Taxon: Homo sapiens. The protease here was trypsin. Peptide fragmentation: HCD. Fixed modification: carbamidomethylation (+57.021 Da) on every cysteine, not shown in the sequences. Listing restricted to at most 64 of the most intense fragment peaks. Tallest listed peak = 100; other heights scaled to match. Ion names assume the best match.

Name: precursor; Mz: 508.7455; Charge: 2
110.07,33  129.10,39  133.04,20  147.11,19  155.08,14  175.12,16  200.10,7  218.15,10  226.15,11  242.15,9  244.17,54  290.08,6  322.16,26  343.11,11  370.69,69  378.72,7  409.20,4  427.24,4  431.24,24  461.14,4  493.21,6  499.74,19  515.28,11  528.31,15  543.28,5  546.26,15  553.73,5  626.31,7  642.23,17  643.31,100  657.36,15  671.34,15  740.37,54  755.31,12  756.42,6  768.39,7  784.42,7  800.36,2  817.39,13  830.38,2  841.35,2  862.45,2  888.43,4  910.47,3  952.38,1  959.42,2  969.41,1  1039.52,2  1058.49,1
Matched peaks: 147.11 = y1, 244.17 = y2, 528.31 = y5, 657.36 = y6, 817.39 = y7, 409.20 = y7++, 888.43 = y8, 200.10 = b2, 129.10 = y1-H2O, 226.15 = y2-H2O, 800.36 = y7-NH3, 343.11 = b3-NH3, 642.23 = b6-H2O, 755.31 = b7-H2O, 499.74 = p-H2O++, 461.14 = CEGN internal, 133.04 = imm(C(cam))
Suggested sequence: QACEGNLPK - 99%
Modifications: only the fixed ones | Formula: C41H69N13O15S | Calculated monoisotopic mass: 1015.4757 Da | Mass error: +0.8 ppm | Explained intensity: 36% | Bonds covered: 6 of 8 | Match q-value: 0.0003 | Protein: Anaphase-promoting complex subunit 1 (ANAPC1, Q9H1A4) | Position in protein: 986-994 | Precursor neutral mass: 1015.476 Da | Order taken from the database: G5-L7